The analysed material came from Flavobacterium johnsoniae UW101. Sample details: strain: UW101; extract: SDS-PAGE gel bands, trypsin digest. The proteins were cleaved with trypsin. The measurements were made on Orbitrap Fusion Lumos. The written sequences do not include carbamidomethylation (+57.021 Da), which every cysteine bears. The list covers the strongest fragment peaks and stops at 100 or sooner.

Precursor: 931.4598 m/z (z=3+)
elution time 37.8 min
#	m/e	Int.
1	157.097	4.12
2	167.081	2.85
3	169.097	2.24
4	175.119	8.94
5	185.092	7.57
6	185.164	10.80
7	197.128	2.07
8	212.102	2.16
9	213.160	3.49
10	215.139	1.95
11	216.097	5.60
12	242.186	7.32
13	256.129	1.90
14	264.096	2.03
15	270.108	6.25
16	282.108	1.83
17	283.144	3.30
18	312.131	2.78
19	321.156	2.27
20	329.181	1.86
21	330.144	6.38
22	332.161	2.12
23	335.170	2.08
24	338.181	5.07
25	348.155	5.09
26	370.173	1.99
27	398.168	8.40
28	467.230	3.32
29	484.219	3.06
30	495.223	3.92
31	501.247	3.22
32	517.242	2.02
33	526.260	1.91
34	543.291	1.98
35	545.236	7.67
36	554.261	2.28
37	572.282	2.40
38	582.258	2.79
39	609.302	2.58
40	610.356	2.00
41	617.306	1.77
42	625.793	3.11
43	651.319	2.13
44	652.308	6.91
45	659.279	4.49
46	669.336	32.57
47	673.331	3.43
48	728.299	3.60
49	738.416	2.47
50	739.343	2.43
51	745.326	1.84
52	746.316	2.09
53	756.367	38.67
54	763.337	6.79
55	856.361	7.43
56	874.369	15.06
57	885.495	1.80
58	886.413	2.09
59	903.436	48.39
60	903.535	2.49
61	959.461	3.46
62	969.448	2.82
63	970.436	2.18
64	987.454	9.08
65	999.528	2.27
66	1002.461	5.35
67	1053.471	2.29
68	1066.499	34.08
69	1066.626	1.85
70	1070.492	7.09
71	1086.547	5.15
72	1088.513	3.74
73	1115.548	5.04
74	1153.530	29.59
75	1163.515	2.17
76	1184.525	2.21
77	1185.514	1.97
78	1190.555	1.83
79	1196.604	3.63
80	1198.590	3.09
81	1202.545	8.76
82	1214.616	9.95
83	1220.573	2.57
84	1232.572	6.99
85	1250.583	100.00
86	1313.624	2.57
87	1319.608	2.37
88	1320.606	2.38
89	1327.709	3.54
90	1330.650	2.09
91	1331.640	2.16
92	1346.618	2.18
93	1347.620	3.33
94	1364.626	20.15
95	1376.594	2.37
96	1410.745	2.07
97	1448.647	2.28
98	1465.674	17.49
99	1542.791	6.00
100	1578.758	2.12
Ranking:
- VLKPGDQFGGSQITNPSYFSPAYYR (0.99)
Elemental formula: C129H186N32O38
Calculated mass: 2791.3606 Da
Mass error: -1.1 ppm
Share of listed intensity explained: 76%
Bond coverage: 17 of 24
Protein: cellulase (Fjoh_1022, A5FL64)
Taxon: Flavobacterium johnsoniae
Peptide ends: one end was not made by the enzyme
Residues the ladder does not order: V1-L2, K3-D6, F8-G10, S11-Q12
Peaks accounted for:
1250.583: y10
903.436: y7
756.367: y6
1066.499: y8
669.336: y5
1153.530: y9
1364.626: y11
1465.674: y12
185.164: a2
1214.616: b12
175.119: y1
398.168: SYF internal
545.236: PGDQF internal
185.092: PS internal
242.186: LK internal
1232.572: y10-H2O
652.308: y5-NH3
330.144: GGSQ internal
270.108: PGD internal
1542.791: b15
216.097: SQ internal
348.155: PSY internal
338.181: y2
157.097: PS-CO internal
495.223: PSYF internal
1196.604: b12-H2O
1327.709: b13
213.160: b2
1347.620: y11-H2O isotope
501.247: y3
625.793: y10^2
484.219: y3-NH3
167.081: PS-H2O internal
582.258: PSYFS internal
738.416: b7
739.343: y6-NH3
572.282: y4
1448.647: y12-NH3
999.528: b10
321.156: y2-NH3
169.097: PA internal
1346.618: y11-H2O
212.102: NP internal
332.161: FSP internal
1578.758: y13
886.413: y7-NH3
335.170: y5^2
197.128: IT-H2O internal
1410.745: b14-H2O
610.356: b6
370.173: y6-NH3^2
215.139: IT internal
256.129: SPA internal
329.181: SQI internal